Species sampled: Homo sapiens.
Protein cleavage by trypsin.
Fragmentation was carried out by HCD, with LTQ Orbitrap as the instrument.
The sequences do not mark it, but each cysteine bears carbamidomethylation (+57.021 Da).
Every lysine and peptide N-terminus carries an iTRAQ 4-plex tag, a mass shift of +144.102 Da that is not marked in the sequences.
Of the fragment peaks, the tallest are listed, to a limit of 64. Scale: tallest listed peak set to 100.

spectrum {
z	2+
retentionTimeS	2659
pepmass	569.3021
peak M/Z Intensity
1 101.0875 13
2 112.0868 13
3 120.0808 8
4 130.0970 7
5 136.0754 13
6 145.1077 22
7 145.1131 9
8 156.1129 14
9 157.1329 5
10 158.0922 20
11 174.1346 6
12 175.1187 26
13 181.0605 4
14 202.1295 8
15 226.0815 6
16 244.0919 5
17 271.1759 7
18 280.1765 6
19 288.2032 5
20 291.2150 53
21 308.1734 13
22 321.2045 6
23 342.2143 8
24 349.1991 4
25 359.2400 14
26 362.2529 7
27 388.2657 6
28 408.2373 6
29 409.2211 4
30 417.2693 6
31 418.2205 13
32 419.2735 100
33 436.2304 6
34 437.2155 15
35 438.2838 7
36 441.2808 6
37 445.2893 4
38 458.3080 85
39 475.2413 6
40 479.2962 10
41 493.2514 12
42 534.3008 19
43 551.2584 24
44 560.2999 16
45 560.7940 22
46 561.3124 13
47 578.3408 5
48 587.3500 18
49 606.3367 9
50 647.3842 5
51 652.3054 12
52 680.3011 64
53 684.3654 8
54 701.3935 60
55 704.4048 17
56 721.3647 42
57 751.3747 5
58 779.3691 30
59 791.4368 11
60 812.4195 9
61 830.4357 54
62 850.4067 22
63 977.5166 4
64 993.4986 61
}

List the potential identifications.
  YENEVALR, confident, 99%

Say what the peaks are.
immonium R-17 (112.0868), immonium Y (136.0754), whole tag (145.1077), y1-17 (158.0922), y1 (175.1187), int. EN-18 (226.0815), int. EN (244.0919), y2-17 (271.1759), a1 (280.1765), y2 (288.2032), b1 (308.1734), y3-17 (342.2143), y3 (359.2400), a2 (409.2211), b2 (437.2155), y4-17 (441.2808), y4 (458.3080), b3 (551.2584), precursor-18^2+ (560.2999), precursor-17^2+ (560.7940), y5 (587.3500), a4 (652.3054), b4 (680.3011), y6-17 (684.3654), y6 (701.3935), a5 (751.3747), b5 (779.3691), y7-18 (812.4195), y7 (830.4357), b6 (850.4067)

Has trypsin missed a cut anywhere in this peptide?
Missed sites: 0.

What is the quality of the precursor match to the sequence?
A theoretical m/z of 569.3047 puts the error at -4.5 ppm.

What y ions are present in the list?
y1, y2, y3, y4, y5, y6 and y7.